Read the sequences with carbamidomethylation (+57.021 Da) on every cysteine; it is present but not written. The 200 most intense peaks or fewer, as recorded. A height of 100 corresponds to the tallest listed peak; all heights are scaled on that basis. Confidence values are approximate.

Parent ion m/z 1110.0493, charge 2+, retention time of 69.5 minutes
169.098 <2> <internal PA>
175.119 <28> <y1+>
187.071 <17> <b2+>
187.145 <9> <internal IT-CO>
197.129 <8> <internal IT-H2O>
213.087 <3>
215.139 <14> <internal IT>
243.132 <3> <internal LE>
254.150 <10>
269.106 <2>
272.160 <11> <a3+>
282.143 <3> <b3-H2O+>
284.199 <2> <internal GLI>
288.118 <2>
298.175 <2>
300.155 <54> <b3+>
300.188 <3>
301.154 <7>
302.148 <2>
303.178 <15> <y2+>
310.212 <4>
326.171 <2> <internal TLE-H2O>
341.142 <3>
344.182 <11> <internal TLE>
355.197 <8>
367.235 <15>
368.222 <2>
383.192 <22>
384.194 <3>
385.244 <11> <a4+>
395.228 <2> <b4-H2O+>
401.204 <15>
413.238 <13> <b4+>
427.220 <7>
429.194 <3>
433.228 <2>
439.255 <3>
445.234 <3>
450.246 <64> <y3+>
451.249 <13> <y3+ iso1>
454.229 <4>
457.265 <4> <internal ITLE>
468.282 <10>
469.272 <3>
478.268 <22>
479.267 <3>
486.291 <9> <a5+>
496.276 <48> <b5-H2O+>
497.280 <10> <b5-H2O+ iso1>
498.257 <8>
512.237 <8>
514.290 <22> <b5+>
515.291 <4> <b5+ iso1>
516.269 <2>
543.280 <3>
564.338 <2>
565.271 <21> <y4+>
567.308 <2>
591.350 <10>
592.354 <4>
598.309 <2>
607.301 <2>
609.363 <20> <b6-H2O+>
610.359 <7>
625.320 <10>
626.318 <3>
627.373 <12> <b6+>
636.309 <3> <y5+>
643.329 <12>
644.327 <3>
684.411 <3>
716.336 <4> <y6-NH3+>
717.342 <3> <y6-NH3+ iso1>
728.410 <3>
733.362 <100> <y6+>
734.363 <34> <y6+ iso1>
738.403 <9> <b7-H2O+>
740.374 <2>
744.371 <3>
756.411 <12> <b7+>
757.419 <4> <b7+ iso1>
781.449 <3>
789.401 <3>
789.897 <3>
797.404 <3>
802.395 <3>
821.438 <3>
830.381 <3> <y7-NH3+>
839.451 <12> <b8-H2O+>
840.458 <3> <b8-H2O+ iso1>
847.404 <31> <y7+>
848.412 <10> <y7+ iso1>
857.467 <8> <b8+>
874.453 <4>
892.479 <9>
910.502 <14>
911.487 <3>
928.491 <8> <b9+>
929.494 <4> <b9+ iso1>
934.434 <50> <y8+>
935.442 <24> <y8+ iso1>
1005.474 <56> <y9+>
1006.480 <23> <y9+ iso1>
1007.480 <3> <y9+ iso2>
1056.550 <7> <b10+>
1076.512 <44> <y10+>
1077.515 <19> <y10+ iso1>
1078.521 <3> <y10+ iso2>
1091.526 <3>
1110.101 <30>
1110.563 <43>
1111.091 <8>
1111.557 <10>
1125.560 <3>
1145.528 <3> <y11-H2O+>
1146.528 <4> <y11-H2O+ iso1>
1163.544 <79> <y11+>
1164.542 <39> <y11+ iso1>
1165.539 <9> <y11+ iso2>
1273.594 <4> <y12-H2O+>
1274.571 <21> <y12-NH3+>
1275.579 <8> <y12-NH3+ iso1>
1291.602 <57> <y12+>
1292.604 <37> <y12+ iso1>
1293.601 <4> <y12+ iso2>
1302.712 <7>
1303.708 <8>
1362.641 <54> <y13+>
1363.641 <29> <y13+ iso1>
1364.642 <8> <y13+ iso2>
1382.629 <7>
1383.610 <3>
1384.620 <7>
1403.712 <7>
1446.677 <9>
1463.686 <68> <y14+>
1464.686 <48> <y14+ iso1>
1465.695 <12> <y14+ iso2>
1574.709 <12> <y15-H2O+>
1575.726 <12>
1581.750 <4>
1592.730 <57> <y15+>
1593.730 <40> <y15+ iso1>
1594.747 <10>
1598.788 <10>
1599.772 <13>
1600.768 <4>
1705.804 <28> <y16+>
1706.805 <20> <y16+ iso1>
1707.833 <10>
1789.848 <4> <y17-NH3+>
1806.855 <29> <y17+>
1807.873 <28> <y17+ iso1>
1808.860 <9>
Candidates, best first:
1. EGLITLETAQSAASNPADFQR (toss-up, 50%)
2. EGIITLETAQSAASNPADFQR (toss-up, 50%)

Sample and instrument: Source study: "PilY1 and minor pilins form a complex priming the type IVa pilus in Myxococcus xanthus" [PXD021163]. Species of origin: Myxococcus xanthus DK 1622. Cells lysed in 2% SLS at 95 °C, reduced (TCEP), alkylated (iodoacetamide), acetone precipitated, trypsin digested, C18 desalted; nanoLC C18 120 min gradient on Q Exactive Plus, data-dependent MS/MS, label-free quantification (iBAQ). Conditions of this sample: strain: DK1622 derivative. The proteins underwent trypsin digestion.